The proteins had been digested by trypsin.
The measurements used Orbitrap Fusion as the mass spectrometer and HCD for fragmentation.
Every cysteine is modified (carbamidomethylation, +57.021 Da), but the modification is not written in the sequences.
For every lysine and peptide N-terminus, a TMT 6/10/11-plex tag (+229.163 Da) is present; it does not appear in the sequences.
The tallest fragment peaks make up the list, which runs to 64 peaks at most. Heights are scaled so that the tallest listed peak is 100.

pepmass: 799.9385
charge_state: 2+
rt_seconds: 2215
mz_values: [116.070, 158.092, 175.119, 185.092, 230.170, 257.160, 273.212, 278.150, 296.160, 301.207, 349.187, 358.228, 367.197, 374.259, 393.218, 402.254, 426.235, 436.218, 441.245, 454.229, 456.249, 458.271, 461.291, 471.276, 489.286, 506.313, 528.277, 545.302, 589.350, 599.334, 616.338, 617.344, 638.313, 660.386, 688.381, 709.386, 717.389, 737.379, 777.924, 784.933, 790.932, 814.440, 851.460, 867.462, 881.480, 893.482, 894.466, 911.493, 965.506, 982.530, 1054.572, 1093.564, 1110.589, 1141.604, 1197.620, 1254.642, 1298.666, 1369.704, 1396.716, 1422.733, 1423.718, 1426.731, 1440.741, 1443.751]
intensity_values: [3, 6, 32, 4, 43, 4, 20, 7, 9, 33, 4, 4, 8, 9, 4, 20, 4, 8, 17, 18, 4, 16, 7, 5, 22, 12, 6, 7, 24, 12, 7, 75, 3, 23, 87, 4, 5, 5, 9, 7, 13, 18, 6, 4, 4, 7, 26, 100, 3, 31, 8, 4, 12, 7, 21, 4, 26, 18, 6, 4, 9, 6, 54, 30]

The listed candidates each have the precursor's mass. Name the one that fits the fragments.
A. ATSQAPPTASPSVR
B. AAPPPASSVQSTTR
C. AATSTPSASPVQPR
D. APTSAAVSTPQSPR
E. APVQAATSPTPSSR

A: ATSQAPPTASPSVR.

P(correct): 0.99
Labelled peaks:
ion	m/z
y1-NH3+	158.09
y1+	175.12
int(SP)	185.09
intact tag	230.17
y2-NH3+	257.16
a1+	273.21
int(PPT-H2O)	278.15
int(PPT)	296.16
b1+	301.21
int(APPT)	367.20
a2+	374.26
b2+	402.25
y4-NH3+	441.25
int(PPTAS)	454.23
y9++	456.25
y4+	458.27
a3+	461.29
b3-H2O+	471.28
b3+	489.29
y5-NH3+	528.28
y5+	545.30
a4+	589.35
b4-H2O+	599.33
y6+	616.34
b4+	617.34
a5+	660.39
b5+	688.38
y7+	717.39
prec-H2O++	790.93
y8+	814.44
y9-H2O+	893.48
y9-NH3+	894.47
y9+	911.49
y10+	982.53
b9+	1054.57
y11-NH3+	1093.56
y11+	1110.59
b10+	1141.60
y12+	1197.62
y13+	1298.67